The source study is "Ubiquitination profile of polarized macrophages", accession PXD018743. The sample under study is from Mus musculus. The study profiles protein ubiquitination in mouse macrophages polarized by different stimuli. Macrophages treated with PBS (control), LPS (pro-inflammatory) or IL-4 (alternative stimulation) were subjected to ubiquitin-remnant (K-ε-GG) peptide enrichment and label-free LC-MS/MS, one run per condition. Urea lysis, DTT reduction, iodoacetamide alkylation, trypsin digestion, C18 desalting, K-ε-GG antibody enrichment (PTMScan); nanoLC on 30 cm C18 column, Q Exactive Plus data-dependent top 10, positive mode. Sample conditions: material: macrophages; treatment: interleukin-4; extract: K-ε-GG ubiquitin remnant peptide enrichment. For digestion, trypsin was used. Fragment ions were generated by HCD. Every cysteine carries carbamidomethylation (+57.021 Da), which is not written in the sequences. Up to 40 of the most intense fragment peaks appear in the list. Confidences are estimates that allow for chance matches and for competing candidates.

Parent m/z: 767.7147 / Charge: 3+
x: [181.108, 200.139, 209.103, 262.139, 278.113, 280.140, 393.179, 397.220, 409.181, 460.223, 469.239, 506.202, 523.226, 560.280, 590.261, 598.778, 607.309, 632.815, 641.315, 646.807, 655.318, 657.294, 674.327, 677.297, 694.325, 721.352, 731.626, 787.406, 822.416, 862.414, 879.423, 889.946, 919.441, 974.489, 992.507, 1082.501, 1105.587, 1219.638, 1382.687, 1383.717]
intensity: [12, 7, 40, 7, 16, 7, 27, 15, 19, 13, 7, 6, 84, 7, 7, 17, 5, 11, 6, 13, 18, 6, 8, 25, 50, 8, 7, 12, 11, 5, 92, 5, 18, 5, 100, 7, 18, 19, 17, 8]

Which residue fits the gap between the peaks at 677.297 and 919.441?
The difference is 242.144, which corresponds to lysine (K) with a diglycine remnant of ubiquitin, residue mass 242.138.

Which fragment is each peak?
y2 (262.139) | y3 (393.179) | y5 (607.309) | y6 (721.352) | y8 (879.423) | y9 (992.507) | y10 (1105.587) | y11 (1219.638) | y12 (1382.687) | y15(2+) (889.946) | b2 (209.103) | b3 (280.140) | b4 (409.181) | b5 (523.226) | b7 (677.297) | b8 (919.441) | b8(2+) (460.223) | b9 (1082.501) | b10(2+) (598.778) | b11(2+) (655.318) | y9-H2O (974.489) | b5-NH3 (506.202) | b10-NH3(2+) (590.261) | b11-NH3(2+) (646.807) | a2 (181.108) | int. YN (278.113) | int. PGK[GG] (397.220) | int. PGK[GG]Y (560.280) | int. PGK[GG]YN (674.327) | int. PGK[GG]YNI (787.406)

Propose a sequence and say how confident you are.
{"HAAENPGK[GG]YNILGTNTIMDK": 0.99}

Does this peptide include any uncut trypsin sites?
No, none.

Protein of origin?
Heterogeneous nuclear ribonucleoprotein U (Hnrnpu, Q8VEK3), residues 493 to 512.